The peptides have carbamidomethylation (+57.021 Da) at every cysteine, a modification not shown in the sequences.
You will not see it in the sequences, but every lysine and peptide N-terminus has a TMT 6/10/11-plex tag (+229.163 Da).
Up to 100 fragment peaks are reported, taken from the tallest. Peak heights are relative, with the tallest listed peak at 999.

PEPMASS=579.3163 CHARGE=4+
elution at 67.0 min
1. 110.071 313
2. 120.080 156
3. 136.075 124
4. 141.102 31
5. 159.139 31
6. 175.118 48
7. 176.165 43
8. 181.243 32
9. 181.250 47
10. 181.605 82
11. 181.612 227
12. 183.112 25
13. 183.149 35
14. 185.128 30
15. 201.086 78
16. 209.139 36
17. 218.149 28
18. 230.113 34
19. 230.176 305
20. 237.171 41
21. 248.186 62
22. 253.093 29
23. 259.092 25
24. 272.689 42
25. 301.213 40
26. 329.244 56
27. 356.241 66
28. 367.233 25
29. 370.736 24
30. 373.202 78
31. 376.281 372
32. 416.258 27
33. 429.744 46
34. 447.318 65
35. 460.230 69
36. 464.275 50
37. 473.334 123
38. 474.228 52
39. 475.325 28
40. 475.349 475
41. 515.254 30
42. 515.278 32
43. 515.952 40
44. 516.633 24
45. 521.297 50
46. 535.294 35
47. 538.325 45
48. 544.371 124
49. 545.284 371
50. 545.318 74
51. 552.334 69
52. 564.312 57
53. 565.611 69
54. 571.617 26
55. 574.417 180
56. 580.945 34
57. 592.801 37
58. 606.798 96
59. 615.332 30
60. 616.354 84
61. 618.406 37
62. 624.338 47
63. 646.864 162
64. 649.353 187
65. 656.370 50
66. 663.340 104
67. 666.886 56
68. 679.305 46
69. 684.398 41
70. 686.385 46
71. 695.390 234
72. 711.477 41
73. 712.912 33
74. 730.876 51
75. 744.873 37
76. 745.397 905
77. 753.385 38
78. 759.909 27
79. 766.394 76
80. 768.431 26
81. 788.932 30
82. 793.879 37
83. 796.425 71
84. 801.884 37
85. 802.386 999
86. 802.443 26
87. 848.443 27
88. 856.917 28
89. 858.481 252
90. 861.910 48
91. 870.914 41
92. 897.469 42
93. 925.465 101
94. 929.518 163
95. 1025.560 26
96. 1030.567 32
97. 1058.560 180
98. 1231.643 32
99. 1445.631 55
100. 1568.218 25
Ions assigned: none made
Plausible peptides: no peptide assigned

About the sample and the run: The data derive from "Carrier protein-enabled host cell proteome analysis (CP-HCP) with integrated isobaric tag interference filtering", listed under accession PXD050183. The sample under study is from Escherichia coli. DH5-alpha E. coli grown in LB, lysed, trypsin-digested, TMT-labelled and multiplexed with varying carrier proteome and BSA; analysed on Orbitrap Fusion by data-dependent MS2 or SPS-MS3 with real-time search. Conditions of this sample: strain: DH5-alpha; material: cell lysate digest; medium: LB broth. Cleaved with trypsin. Acquisition details: instrument Orbitrap Fusion, fragmentation HCD.